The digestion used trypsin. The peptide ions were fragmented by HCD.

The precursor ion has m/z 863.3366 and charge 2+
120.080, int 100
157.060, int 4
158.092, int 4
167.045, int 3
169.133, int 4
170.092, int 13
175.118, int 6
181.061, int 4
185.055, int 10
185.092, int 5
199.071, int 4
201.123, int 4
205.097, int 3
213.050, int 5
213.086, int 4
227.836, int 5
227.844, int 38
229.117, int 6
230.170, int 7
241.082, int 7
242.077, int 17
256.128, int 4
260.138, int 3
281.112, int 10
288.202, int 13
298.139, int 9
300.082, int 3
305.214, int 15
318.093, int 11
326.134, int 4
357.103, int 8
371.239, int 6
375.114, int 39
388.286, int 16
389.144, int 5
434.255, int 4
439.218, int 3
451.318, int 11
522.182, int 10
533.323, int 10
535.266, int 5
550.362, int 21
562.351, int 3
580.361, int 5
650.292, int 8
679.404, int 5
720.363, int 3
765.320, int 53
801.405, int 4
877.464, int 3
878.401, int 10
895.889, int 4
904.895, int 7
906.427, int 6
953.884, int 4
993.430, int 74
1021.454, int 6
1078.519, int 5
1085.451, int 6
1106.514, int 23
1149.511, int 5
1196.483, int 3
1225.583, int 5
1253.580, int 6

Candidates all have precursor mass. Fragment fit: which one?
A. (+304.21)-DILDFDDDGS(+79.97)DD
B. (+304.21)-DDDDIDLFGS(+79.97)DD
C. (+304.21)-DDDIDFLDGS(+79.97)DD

Select B ((+304.21)-DDDDIDLFGS(+79.97)DD). The b and y ion matches total 2 for A, 7 for B and 4 for C.

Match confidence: 99%
Peak annotations:
mz,ion
120.080,imm. F
201.123,internal-DI-CO
205.097,internal-FG
229.117,internal-DI
305.214,cleaved tag
318.093,y3-H3PO4+
375.114,y4-H3PO4+
522.182,y5-H3PO4+
535.266,b2+
650.292,b3+
765.320,b4+
878.401,b5+
993.430,b6+
1078.519,a7+
1106.514,b7+
1225.583,a8+
1253.580,b8+